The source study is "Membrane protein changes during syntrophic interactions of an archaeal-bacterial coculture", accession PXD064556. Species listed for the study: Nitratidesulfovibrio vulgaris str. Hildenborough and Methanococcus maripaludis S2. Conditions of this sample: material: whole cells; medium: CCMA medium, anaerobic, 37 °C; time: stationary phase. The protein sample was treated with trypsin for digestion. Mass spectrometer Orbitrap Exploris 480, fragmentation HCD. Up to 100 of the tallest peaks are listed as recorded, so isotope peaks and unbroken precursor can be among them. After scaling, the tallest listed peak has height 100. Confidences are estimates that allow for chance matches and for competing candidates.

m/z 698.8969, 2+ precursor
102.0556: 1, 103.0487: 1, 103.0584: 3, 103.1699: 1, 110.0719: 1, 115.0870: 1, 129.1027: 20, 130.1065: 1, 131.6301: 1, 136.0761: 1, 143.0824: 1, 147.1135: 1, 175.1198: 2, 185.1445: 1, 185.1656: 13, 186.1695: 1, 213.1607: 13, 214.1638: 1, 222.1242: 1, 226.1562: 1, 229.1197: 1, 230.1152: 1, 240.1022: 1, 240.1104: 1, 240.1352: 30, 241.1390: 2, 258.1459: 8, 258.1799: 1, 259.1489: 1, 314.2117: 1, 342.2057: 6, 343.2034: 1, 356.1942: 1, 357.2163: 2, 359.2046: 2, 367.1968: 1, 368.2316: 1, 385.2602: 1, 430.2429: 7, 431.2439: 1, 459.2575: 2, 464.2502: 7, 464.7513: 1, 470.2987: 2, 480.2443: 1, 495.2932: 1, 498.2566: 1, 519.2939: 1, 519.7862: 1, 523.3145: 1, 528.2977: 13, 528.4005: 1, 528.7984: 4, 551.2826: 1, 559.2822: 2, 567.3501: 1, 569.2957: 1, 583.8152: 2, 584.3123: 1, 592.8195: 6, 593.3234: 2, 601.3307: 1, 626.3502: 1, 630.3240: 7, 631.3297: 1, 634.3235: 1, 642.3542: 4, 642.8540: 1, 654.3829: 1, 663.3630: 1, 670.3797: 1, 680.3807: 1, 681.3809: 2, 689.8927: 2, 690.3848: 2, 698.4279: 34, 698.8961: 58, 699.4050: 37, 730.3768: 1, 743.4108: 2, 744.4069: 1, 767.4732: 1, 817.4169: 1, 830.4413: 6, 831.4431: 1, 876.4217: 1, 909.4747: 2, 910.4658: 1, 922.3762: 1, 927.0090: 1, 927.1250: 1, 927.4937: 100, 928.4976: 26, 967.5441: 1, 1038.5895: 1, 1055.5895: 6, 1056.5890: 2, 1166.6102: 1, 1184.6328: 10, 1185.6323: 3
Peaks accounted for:
175.12	y1
359.20	y3
430.24	y4
559.28	y5
630.32	y6
743.41	y7
830.44	y8
927.49	y9
464.25	y9(2+)
1055.59	y10
528.30	y10(2+)
1184.63	y11
592.82	y11(2+)
642.35	y12(2+)
213.16	b2
342.21	b3
470.30	b4
567.35	b5
654.38	b6
767.47	b7
967.54	b9
1038.59	b10
909.47	y9-18
910.47	y9-17
519.29	y10-18(2+)
519.79	y10-17(2+)
583.82	y11-18(2+)
185.17	a2
314.21	a3
689.89	p-18(2+)
690.38	p-17(2+)
698.90	p(2+)
226.16	internal KP
229.12	internal VE
240.14	internal EK-18
258.15	internal EK
357.22	internal VEK
498.26	internal PSIAE
569.30	internal PSIAEA
102.06	imm E
186.17	a2 isotope
214.16	b2 isotope
241.14	internal EK-18 isotope
259.15	internal EK isotope
431.24	y4 isotope
464.75	y9(2+) isotope
528.80	y10(2+) isotope
584.31	y11-18(2+) isotope
593.32	y11(2+) isotope
631.33	y6 isotope
642.85	y12(2+) isotope
831.44	y8 isotope
928.50	y9 isotope
1056.59	y10 isotope
1185.63	y11 isotope
Putative peptide: LVEKPSIAEAPSR
Match probability: 99%
Other possibilities: -
Calculated mass: 1395.7722 Da | Precursor error: +5.1 ppm | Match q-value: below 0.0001 | Source protein: UTP--glucose-1-phosphate uridylyltransferase (galU, Q72CK0) | Location: 189-201 | Order taken from the database: P11-S12